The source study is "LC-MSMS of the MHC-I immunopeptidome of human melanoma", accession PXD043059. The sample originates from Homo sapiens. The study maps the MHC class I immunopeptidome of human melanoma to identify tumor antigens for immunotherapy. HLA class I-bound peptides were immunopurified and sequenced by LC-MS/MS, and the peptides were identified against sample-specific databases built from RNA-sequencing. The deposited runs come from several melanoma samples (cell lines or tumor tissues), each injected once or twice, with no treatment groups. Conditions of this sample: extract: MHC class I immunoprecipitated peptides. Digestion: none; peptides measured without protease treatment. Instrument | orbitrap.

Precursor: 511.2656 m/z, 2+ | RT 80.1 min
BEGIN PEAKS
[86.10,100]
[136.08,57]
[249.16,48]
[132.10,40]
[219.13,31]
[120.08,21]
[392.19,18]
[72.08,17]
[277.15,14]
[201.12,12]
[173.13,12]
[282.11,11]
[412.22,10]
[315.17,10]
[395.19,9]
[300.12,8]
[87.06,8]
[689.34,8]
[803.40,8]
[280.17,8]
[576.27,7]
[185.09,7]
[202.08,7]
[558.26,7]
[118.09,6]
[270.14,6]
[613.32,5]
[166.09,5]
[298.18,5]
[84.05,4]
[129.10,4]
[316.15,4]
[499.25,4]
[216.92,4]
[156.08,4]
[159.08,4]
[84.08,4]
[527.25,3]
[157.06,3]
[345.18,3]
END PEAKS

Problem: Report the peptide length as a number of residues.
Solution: The peptide is 9 residues long.

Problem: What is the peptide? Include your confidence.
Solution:
1. YLDPSLNSL (99%)

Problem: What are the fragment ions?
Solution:
immonium L/I: 86.10
immonium N: 87.06
y1: 132.10
immonium Y: 136.08
internal-PS: 185.09
y2-H2O: 201.12
internal-NS: 202.08
y2: 219.13
a2: 249.16
b2: 277.15
internal-PSL-H2O: 280.17
internal-DPS-H2O: 282.11
internal-PSL: 298.18
internal-DPS: 300.12
y3-H2O: 315.17
y3-NH3: 316.15
b3: 392.19
internal-PSLN: 412.22
internal-PSLNS: 499.25
b5-H2O: 558.26
b5: 576.27
y6-NH3: 613.32
b6: 689.34
b7: 803.40